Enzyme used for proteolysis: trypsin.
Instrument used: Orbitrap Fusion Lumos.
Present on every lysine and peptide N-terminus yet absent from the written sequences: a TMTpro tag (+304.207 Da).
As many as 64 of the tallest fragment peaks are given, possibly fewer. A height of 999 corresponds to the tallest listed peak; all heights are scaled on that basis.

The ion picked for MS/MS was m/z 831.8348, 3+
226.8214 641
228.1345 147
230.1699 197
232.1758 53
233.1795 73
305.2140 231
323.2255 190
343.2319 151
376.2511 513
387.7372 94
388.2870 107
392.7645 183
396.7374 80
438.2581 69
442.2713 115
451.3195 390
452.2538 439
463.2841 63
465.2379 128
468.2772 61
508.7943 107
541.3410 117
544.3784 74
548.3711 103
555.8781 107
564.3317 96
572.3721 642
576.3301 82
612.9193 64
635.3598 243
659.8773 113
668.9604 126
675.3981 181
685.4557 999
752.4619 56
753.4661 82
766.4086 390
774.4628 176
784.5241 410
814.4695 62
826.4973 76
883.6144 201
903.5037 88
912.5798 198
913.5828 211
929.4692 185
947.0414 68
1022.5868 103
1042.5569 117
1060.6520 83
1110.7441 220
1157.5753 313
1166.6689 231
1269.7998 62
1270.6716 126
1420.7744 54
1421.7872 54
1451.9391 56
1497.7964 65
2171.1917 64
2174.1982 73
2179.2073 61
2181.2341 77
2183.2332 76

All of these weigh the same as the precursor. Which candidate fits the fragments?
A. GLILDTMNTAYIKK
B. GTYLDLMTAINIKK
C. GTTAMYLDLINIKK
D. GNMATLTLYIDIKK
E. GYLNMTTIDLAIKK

The answer is C, GTTAMYLDLINIKK. Matched b and y ion counts: 3 for A, 7 for B, 15 for C, 4 for D and 3 for E.

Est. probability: 99%
Peak labels:
451.3195: y1 +K
883.6144: y2 +K
1110.7441: y4 +NI
555.8781: y4^2
668.9604: y6^2 +LI
1451.9391: y7 +D
463.2841: b2 +GT
564.3317: b3 +T
635.3598: b4 +A
766.4086: b5 +M
929.4692: b6 +Y
1042.5569: b7 +L
1157.5753: b8 +D
1270.6716: b9 +L
1497.7964: b11 +IN
305.2140: intact tag